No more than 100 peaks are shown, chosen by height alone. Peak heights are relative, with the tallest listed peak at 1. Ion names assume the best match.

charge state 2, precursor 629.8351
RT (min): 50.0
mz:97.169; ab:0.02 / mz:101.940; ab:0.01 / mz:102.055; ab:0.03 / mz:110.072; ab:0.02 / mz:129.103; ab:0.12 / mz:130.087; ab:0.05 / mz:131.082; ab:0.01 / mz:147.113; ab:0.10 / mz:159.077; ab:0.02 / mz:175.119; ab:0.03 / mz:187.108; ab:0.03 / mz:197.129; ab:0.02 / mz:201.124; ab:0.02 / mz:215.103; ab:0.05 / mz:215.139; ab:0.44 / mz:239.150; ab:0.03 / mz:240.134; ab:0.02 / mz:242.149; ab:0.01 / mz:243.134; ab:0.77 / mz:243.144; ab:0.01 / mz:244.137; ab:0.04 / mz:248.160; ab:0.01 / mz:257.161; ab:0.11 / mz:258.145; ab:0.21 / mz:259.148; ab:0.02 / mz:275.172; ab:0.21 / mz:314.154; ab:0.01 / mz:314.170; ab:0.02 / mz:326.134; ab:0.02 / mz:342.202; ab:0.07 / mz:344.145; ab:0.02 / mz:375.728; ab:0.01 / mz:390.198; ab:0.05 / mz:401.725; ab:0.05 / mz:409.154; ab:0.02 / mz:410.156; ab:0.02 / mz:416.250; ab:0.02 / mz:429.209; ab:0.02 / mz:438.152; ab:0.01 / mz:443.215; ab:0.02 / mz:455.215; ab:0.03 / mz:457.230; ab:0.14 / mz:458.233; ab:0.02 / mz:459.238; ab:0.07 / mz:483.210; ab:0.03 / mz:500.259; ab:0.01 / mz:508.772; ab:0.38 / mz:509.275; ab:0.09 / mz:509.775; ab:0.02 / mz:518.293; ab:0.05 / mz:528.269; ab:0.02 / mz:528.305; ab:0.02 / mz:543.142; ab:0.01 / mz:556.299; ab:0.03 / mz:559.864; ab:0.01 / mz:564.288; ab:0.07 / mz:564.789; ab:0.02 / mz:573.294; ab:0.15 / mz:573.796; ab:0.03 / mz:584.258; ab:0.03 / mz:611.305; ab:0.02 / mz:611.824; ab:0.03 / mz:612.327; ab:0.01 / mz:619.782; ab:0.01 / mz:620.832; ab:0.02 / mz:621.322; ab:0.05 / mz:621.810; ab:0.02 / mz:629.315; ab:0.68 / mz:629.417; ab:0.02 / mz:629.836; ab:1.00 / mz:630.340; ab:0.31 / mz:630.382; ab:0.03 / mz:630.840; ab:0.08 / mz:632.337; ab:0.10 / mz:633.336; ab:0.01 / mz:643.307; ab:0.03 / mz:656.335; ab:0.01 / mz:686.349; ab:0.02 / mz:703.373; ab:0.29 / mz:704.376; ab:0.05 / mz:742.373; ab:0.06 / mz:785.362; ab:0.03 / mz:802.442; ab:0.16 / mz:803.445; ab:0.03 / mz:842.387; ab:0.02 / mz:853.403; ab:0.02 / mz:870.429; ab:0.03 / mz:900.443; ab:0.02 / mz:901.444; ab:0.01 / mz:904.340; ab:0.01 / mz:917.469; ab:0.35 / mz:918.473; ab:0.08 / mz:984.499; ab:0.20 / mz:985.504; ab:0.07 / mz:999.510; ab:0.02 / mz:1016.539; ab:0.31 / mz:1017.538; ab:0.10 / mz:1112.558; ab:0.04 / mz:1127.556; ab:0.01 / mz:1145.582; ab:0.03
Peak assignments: 147.11 = y1, 275.17 = y2, 390.20 = y3, 518.29 = y4, 632.34 = y5, 703.37 = y6, 802.44 = y7, 401.73 = y7(2+), 917.47 = y8, 459.24 = y8(2+), 1016.54 = y9, 508.77 = y9(2+), 1145.58 = y10, 573.29 = y10(2+), 243.13 = b2, 342.20 = b3, 457.23 = b4, 556.30 = b5, 984.50 = b9, 1112.56 = b10, 129.10 = y1-H2O, 130.09 = y1-NH3, 257.16 = y2-H2O, 258.15 = y2-NH3, 686.35 = y6-NH3, 900.44 = y8-NH3, 999.51 = y9-NH3, 500.26 = y9-NH3(2+), 564.29 = y10-H2O(2+), 215.14 = a2, 528.31 = a5, 620.83 = parent-H2O(2+), 621.32 = parent-NH3(2+), 629.84 = parent(2+), 187.11 = internal VD-CO, 215.10 = internal VD, 243.14 = internal NK, 314.17 = internal VDV, 326.13 = internal EVD-H2O, 344.15 = internal EVD, 429.21 = internal ANKD, 443.22 = internal EVDV, 102.06 = immonium E, 244.14 = b2 13C, 259.15 = y2-NH3 13C, 458.23 = b4 13C, 509.28 = y9(2+) 13C, 509.78 = y9(2+) 13C2, 564.79 = y10-H2O(2+) 13C, 573.80 = y10(2+) 13C, 630.34 = parent(2+) 13C, 630.84 = parent(2+) 13C2, 633.34 = y5 13C, 704.38 = y6 13C, 803.45 = y7 13C, 901.44 = y8-NH3 13C, 918.47 = y8 13C, 985.50 = b9 13C, 1017.54 = y9 13C
Sequence: LEVDVANKDQK
Conf.: confident
Mods: none; Calculated mass: 1257.6565 Da; Error: -0.7 ppm; Explained intensity: 82%; Observed mass: 1257.656 Da; Order not shown by the fragments: none

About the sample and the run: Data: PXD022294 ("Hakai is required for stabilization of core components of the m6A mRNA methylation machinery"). This sample is of Drosophila melanogaster origin. Sample conditions: strain: S2R+; material: cells; genotype: control knockdown (lacZ dsRNA). Proteolysis: trypsin. Fragment spectra were generated by HCD and measured on Q Exactive Plus.